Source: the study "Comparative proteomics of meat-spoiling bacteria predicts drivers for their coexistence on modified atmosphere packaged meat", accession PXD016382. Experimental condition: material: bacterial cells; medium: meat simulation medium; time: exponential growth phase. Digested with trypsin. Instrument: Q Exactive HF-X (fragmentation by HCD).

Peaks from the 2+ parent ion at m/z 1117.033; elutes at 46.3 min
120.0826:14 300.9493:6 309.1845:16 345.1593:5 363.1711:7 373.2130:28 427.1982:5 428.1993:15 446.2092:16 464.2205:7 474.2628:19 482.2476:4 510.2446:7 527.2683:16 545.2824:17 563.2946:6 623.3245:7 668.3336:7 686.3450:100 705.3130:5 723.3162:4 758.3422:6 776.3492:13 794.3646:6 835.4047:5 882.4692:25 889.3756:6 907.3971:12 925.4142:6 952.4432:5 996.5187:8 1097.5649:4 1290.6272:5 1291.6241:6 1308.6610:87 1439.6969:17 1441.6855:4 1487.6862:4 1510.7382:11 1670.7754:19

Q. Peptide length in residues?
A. Residues: 21.

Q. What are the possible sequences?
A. GGFTTVC(cam)AMPNTNPVPDTPEK
Assignment confidence: very strong

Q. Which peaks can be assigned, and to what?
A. [(120.0826, "Imm-F"), (345.1593, "b4-H2O"), (363.1711, "b4"), (373.2130, "y3"), (427.1982, "internal-PNTN"), (446.2092, "b5-H2O"), (464.2205, "b5"), (474.2628, "y4"), (545.2824, "b6-H2O"), (563.2946, "b6"), (623.3245, "internal-PNTNPV"), (668.3336, "y6-H2O"), (686.3450, "y6"), (705.3130, "b7-H2O"), (723.3162, "b7"), (776.3492, "b8-H2O"), (794.3646, "b8"), (882.4692, "y8"), (907.3971, "b9-H2O"), (996.5187, "y9"), (1097.5649, "y10"), (1291.6241, "y12-NH3"), (1308.6610, "y12"), (1439.6969, "y13"), (1510.7382, "y14"), (1670.7754, "y15")]

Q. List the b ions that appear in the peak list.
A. b4, b5, b6, b7 and b8.